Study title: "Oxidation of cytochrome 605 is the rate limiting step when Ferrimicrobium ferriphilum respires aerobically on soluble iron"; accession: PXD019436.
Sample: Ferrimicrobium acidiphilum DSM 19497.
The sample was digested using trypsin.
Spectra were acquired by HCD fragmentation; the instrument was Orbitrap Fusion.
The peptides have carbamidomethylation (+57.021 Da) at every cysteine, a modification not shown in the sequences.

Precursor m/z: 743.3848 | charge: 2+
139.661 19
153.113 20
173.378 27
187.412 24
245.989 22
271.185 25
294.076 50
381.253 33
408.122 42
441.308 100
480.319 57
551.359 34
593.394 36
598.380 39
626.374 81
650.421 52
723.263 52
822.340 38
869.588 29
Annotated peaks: 294.076 [y2 +CD], 408.122 [y3 +N], 723.263 [y6 +VDT], 822.340 [y7 +V], 381.253 [b4], 480.319 [b5 +V], 593.394 [b6 +I]
Sequence: LGIPVIAVVDTNCD
Est. probability: 99%
PTMs: only the fixed ones
Chemical formula: C64H108N16O22S
Precursor error: +0.4 ppm
Bond coverage: 7 of 13
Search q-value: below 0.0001
From protein: Small ribosomal subunit protein uS2 (rpsB, A0A0D8FWS9)
Position in protein: 182-195
Protein's organism: Ferrimicrobium acidiphilum
Measured neutral mass: 1484.755 Da
Peptide ends: one end was not made by the enzyme
Order not fixed by the main ion series: L1-P4, V9-T11, C13-D14